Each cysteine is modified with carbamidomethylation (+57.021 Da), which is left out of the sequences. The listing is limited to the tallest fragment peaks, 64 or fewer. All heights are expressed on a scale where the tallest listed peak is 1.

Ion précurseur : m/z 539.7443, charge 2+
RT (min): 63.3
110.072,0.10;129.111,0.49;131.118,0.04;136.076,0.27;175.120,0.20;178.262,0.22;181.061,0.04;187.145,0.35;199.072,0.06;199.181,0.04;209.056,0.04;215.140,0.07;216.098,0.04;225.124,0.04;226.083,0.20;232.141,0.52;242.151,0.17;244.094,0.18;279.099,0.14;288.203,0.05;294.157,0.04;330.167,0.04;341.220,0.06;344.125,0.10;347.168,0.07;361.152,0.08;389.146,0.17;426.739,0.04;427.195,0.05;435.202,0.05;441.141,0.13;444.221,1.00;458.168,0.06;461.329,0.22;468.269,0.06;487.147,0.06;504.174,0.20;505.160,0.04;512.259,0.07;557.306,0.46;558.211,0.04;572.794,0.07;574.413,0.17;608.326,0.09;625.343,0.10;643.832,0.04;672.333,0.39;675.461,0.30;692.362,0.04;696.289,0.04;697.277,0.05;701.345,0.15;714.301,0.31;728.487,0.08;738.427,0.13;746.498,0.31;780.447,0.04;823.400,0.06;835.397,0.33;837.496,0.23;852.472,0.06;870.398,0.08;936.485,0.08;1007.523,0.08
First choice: ENYDLPDGR
Posterior probability: 0.99
Calculated monoisotopic mass: 1077.4727 Da | Error: +1.2 ppm | Share of listed intensity explained: 45% | Bonds covered: 7 of 8 | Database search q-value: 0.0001 | Protein match: Phosphoribosylaminoimidazole-succinocarboxamide synthase (purC, Q2K4S0) | Organism: Rhizobium etli | Measured neutral mass: 1077.474 Da | Order not shown by the fragments: E1-N2
Peak annotations: imm. Y 136.08; y1 175.12; a2 216.10; b2-H2O 226.08; y2 232.14; b2 244.09; internal YD 279.10; y3 347.17; b3-H2O 389.15; y4-NH3 427.20; y4 444.22; b4-H2O 504.17; b4-NH3 505.16; y5 557.31; y6 672.33; y7 835.40

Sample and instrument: The sample was prepared from Rhizobium etli CFN 42. Recorded for this sample: strain: CFN42; material: free-living cells; setting: free-living culture; time: 6 h growth; medium: minimal medium with ammonium chloride and succinate. Digestion of the proteins employed trypsin. Fragment spectra were generated by HCD and measured on LTQ.